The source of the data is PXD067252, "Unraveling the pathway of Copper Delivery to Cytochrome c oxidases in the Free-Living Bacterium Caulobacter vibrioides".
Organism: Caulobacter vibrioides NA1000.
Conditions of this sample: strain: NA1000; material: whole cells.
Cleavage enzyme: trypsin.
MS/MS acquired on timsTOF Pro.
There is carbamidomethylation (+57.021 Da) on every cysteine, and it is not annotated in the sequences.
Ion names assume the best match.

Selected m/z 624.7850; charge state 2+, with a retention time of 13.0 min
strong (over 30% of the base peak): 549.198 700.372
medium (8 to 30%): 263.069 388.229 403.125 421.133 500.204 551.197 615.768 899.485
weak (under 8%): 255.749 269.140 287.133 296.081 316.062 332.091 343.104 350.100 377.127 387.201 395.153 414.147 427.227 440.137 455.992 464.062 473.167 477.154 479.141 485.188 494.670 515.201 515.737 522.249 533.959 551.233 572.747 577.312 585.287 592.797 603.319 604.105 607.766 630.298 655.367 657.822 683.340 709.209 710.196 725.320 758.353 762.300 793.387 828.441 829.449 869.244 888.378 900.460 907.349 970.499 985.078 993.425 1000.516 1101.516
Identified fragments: [(263.07, "b_2"), (287.13, "internal-SAQ"), (332.09, "b_3-H2O"), (350.10, "b_3"), (388.23, "y_4"), (403.13, "b_4-H2O"), (421.13, "b_4"), (549.20, "b_5"), (603.32, "y_6"), (683.34, "y_7-NH3"), (700.37, "y_7"), (828.44, "y_8"), (899.49, "y_9"), (1101.52, "y_11")]
Top hit: M[Oxidation]DSAQPNTAAAR - almost certain
Modifications: oxidation on M1 | Error: -0.8 ppm | Backbone bonds with an ion: 7 of 11 | Protein: DUF962 domain-containing protein (CCNA_03266, A0A0H3CEF9) | Observed mass: 1247.555 Da | Residues whose order the peaks leave open: N7-T8, A9-R12